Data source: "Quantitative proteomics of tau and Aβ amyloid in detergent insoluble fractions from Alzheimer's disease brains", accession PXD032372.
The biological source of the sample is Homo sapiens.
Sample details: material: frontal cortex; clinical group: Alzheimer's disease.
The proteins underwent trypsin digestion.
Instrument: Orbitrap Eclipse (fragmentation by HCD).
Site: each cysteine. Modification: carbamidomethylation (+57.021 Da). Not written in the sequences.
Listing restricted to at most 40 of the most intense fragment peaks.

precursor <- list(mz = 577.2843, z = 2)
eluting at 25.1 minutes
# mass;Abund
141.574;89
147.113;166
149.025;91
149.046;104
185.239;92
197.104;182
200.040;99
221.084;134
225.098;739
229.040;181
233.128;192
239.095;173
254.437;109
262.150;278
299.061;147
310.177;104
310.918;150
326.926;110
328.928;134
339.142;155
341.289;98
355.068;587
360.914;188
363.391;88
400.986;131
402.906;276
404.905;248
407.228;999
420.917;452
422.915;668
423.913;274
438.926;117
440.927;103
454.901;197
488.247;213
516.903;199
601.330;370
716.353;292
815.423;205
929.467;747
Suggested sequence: SHNVDLPESR [secure]
Mass error: +1.5 ppm
Matched intensity: 32%
Bond coverage: 6 of 9
Protein: Rho GTPase-activating protein 39 (ARHGAP39, Q9C0H5)
Protein's organism: Homo sapiens
Order not shown by the fragments: S1-H2, P7-E8, S9-R10
Fragment annotation: y(8) at 929.467, b(2) at 225.098, y(5) at 601.330, y(6) at 716.353, y(2) at 262.150, y(4) at 488.247, y(7) at 815.423, a(2) at 197.104, b(3) at 339.142